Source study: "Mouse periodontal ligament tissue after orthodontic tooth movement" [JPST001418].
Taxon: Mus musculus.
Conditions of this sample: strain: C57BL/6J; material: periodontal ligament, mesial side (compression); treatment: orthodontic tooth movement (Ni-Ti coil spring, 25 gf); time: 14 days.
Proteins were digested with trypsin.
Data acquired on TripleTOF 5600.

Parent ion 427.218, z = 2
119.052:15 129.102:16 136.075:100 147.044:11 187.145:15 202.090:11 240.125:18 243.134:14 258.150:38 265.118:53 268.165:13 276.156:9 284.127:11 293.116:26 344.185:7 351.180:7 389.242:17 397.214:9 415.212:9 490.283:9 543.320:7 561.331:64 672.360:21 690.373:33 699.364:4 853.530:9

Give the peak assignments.
y2 +EK (276.156); y3 +L (389.242); y5 +AT (561.331); y6 +E (690.373); b2 +YE (293.116); y2-H2O (258.150); y5-H2O (543.320); y6-H2O (672.360); a2 (265.118); internal LE (243.134); internal TLE (344.185); Imm-Y (136.075)

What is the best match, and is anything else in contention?
#1 YEATLEK [secure]

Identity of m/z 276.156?
The ion observed at m/z 276.156 is y2. It represents the last 2 residues (EK), charge 1+.

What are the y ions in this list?
y2, y3, y5 and y6.